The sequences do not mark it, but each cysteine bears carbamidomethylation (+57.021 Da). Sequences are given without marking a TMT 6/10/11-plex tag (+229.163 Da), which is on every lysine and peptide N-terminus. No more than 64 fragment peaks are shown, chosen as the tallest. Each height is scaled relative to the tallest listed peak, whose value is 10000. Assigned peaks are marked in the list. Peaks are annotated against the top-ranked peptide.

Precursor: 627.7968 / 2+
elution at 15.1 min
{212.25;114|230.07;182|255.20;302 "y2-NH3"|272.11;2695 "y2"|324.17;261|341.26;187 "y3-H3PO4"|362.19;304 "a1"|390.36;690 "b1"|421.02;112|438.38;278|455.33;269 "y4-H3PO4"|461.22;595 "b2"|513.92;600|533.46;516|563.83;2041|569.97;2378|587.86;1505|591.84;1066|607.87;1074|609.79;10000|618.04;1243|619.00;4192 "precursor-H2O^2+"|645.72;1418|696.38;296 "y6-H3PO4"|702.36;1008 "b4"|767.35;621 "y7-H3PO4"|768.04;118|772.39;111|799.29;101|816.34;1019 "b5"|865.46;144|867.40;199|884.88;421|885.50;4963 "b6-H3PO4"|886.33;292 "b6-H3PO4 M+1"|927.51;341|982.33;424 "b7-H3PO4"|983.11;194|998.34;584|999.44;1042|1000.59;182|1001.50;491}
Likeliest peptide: CALQNS(ph)PR
Estimated confidence: 0.99
Modified residues: phosphorylation on S6
Molecular formula: C45[13C]4H85N15[15N]O18PS
Calculated mass: 1253.5791 Da
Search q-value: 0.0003
Stretches of unproven order: L3-Q4, P7-R8

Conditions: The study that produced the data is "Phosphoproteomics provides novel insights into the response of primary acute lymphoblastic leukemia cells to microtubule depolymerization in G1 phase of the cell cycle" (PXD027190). The sample was taken from Homo sapiens. The sample: strain: ALL-5 primary acute lymphoblastic leukemia cells; material: cells (G1 phase, elutriated); health: acute lymphoblastic leukemia; medium: Iscove's Modified Dulbecco's Medium with supplements; extract: phosphopeptide enriched (TiO2 and Fe-NTA). Protease for the digest: trypsin. Acquisition instrument: Orbitrap Fusion Lumos. MS2 resolution: low (0.5 m/z tolerance).